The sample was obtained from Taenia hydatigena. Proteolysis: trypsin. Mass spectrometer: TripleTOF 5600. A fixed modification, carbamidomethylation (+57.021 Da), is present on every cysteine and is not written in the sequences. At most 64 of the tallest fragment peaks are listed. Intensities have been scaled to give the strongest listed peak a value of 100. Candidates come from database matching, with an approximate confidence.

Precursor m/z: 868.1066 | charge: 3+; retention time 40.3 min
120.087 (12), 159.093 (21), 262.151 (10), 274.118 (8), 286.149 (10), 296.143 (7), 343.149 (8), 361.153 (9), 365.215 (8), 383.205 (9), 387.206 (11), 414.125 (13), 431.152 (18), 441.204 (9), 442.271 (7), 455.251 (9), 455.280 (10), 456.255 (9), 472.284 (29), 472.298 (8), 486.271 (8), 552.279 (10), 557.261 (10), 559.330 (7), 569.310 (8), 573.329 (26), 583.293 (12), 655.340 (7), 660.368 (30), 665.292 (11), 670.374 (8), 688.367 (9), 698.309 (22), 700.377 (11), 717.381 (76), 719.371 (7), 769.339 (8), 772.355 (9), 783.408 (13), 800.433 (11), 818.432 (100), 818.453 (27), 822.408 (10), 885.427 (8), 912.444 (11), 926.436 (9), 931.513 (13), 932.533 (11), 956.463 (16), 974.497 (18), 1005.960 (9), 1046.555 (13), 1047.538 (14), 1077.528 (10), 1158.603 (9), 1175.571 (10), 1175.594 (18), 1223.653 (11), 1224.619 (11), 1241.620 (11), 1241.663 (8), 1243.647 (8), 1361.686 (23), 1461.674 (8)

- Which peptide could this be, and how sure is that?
  LLCSITGGTAPAVWEDITGSTPLSR
Estimated confidence: confident, 99%

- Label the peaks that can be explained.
  * 159.093 = imm W
* 262.151 = y2
* 361.153 = int LCS
* 387.206 = b3
* 472.284 = y4
* 569.310 = b5-H2O
* 573.329 = y5
* 660.368 = y6
* 688.367 = b6
* 698.309 = int PAVWED
* 717.381 = y7
* 800.433 = y8-H2O
* 818.432 = y8
* 931.513 = y9
* 974.497 = b10
* 1046.555 = y10
* 1175.594 = y11
* 1223.653 = b13-H2O
* 1241.663 = b13
* 1361.686 = y12

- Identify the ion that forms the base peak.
  You are looking at y8 at m/z 818.432, which corresponds to the last 8 residues (TGSTPLSR), charge 1+.